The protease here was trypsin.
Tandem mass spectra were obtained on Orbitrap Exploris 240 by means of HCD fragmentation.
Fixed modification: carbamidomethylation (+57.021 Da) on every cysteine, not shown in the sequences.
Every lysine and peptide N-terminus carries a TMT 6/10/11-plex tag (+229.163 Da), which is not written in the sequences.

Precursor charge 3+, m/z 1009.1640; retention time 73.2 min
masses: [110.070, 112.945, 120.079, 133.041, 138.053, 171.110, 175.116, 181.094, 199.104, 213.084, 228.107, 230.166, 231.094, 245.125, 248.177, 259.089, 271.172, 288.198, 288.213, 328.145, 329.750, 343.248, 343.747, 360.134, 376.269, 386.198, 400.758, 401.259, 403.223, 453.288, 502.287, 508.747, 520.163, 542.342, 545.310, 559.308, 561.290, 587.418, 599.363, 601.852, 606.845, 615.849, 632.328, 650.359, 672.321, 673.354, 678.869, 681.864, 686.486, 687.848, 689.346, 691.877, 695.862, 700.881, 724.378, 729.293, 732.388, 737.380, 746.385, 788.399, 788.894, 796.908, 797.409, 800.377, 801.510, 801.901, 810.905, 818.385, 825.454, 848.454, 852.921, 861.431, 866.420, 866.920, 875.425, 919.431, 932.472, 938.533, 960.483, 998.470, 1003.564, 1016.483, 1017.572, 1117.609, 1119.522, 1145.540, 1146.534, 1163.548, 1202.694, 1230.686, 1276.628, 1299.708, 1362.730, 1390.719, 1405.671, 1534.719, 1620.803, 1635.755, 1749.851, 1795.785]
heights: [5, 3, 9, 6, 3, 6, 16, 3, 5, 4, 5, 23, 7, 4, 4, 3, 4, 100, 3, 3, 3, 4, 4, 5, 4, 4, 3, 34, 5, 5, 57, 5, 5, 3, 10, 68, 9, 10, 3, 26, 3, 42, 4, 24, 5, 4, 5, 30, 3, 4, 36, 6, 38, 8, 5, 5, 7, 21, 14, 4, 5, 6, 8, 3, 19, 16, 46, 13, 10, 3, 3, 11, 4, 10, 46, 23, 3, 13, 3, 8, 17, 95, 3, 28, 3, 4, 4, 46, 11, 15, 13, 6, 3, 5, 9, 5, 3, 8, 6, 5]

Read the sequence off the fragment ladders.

The 3+ precursor ion, m/z 1009.1640, has neutral mass 3024.470 Da.

The y-ion series, read from the C-terminus, with a start of 19.018 (water plus a proton):
y1 175.116: +156.098 = R
y2 288.198: +113.082 = L/I
y3 403.223: +115.025 = D
y5 561.290: +158.067 = maybe A + S, or G + T; order not shown
y6 632.328: +71.038 = A
y7 689.346: +57.018 = G
y8 818.385: +129.039 = E
y9 919.431: +101.046 = T
y10 1016.483: +97.052 = P
y11 1163.548: +147.065 = F
y12 1276.628: +113.080 = L/I
y13 1405.671: +129.043 = E
y14 1534.719: +129.048 = E
y15 1635.755: +101.036 = T
y16 1795.785: +160.030 = C(+57.02)
What remains between the final y ion and the whole peptide (MH+)? 1229.69 = residues left unassigned

Series: b; read from: N-terminus; start: a proton (1.007):
b1 587.418: +586.411 = K(+229.16) with the terminal +229.16
b2 686.486: +99.068 = V
b3 801.510: +115.024 = D
b5 1003.564: +202.054 = maybe D + S; order not shown
b6 1117.609: +114.045 = N
b7 1230.686: +113.077 = L/I
b8 1390.719: +160.033 = C(+57.02)
b10 1620.803: +230.084 = maybe E + T; order not shown
b11 1749.851: +129.048 = E

Putting the steps together: KVD<202.054>NLCTEELFPTEGA<158.067>DLR. This is not a full sequence. L is written for L/I.

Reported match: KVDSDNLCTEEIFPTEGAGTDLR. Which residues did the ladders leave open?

202.054: SD, 202.059 by calculation
158.067: GT, 158.069 by calculation
Whole peptide: calculated 3024.512 Da, measured 3024.470.

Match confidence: 99%
Fragment matches: 175.116 = y1 +R | 288.198 = y2 +L | 403.223 = y3 +D | 561.290 = y5 +GT | 632.328 = y6 +A | 689.346 = y7 +G | 818.385 = y8 +E | 919.431 = y9 +T | 1016.483 = y10 +P | 508.747 = y10^2+ | 1163.548 = y11 +F | 1276.628 = y12 +I | 1405.671 = y13 +E | 1534.719 = y14 +E | 1635.755 = y15 +T | 1795.785 = y16 +C | 587.418 = b1 +K | 686.486 = b2 +V | 343.747 = b2^2+ | 801.510 = b3 +D | 401.259 = b3^2+ | 1003.564 = b5 +SD | 502.287 = b5^2+ | 1117.609 = b6 +N | 559.308 = b6^2+ | 1230.686 = b7 +L | 615.849 = b7^2+ | 1390.719 = b8 +C | 695.862 = b8^2+ | 746.385 = b9^2+ +T | 1620.803 = b10 +E | 810.905 = b10^2+ | 1749.851 = b11 +E | 875.425 = b11^2+ | 271.172 = y2-17 | 386.198 = y3-17 | 672.321 = y7-17 | 800.377 = y8-18 | 998.470 = y10-18 | 1145.540 = y11-18 | 1146.534 = y11-17 | 606.845 = b7-18^2+ | 737.380 = b9-18^2+ | 801.901 = b10-18^2+ | 866.420 = b11-18^2+ | 866.920 = b11-17^2+ | 1202.694 = a7 | 1362.730 = a8 | 171.110 = internal PT-28 | 181.094 = internal PT-18 | 199.104 = internal PT | 213.084 = internal TE-18 | 231.094 = internal TE | 245.125 = internal FP | 259.089 = internal EE | 328.145 = internal PTE | 360.134 = internal TEE | 520.163 = internal CTEE | 120.079 = immonium F | 133.041 = immonium C(cam) | 230.166 = cleaved tag